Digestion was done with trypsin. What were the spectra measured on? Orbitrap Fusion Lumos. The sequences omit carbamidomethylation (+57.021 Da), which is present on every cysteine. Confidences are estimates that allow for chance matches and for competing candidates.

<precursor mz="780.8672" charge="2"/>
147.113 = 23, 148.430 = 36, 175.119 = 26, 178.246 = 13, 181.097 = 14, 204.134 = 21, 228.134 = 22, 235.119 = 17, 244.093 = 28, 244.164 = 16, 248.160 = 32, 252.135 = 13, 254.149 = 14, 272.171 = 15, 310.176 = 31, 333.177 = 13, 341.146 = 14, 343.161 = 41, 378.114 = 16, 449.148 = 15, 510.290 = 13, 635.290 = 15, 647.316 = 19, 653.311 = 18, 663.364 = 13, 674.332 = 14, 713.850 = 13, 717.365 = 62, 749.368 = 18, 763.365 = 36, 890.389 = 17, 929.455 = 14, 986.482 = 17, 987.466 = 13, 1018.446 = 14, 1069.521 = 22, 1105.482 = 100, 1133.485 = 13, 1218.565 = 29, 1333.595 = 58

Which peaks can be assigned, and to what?
175.12  y1+
228.13  b2+
343.16  b3+
647.32  y5+
890.39  y7+
1018.45  y8+
1105.48  y9+
1218.57  y10+
1333.60  y11+

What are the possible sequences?
1. VQDLSQNEEQQSR, 0.99

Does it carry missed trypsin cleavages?
Missed sites: 0.